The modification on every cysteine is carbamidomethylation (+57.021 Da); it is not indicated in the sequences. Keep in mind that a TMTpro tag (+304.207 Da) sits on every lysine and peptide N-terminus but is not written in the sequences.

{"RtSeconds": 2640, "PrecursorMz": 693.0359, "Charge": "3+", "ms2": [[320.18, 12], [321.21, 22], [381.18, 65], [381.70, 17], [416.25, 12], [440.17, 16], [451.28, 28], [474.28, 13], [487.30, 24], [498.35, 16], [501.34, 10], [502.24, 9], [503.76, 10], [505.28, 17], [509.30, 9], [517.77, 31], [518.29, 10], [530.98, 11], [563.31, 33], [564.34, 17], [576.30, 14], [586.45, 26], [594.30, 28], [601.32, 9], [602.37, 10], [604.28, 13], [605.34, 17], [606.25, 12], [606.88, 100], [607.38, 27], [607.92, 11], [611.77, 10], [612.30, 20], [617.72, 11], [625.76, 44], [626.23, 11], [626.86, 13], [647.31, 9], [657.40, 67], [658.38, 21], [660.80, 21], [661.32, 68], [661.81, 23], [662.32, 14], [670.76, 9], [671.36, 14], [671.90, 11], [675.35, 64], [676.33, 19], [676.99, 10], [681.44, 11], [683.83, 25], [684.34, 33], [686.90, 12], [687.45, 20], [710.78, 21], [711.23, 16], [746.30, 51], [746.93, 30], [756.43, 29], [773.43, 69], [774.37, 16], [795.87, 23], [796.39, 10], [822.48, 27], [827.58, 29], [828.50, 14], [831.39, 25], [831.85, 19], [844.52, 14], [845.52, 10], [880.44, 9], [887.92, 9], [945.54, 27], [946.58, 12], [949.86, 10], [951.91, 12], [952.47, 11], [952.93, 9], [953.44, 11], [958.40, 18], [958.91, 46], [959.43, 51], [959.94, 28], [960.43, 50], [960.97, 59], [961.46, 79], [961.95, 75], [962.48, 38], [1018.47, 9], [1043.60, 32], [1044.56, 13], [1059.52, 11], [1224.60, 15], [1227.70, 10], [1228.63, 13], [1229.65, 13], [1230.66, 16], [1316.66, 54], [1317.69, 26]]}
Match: GRQDGSESEAVAVALAGR, 99%
PTMs: only the fixed ones | Chemical formula: C79[13C]7H146N26[15N]2O31 | Share of listed intensity explained: 30% | Bonds covered: 11 of 17 | Order not fixed by the main ion series: G1-R2, Q3-D4, G5-E7, S8-E9, A16-G17
What each peak is: 416.25 = y(4), 487.30 = y(5), 586.45 = y(6), 657.40 = y(7), 756.43 = y(8), 827.58 = y(9), 1043.60 = y(11), 1316.66 = y(14), 518.29 = b(2), 381.18 = b(4)(2+), 517.77 = b(7)(2+), 625.76 = b(9)(2+), 661.32 = b(10)(2+), 710.78 = b(11)(2+), 746.30 = b(12)(2+), 795.87 = b(13)(2+), 831.39 = b(14)(2+), 887.92 = b(15)(2+), 951.91 = b(17)(2+), 501.34 = b(2)-NH3, 658.38 = y(7) isotope, 828.50 = y(9) isotope, 1044.56 = y(11) isotope, 1317.69 = y(14) isotope

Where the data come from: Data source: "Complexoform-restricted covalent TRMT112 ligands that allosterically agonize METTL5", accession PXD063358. The sample was obtained from Homo sapiens. Recorded for this sample: strain: Ramos; material: cells; extract: streptavidin enrichment of probe-labelled proteins (protein-directed ABPP); method: TMT multiplex, MS3, Orbitrap; multiplexed conditions: DMSO or competitors FWG-1A, FWG-1B, FWG-2A, FWG-2B (50 µM, 3 h) followed by alkyne probes FWG-3A, FWG-3B, FWG-4A, FWG-4B (10 µM, 1 h); fraction: 05. The protein sample was treated with trypsin for digestion. The technique used to fragment the peptides was CID. Fragments were measured at unit resolution, so match them within 0.5 m/z.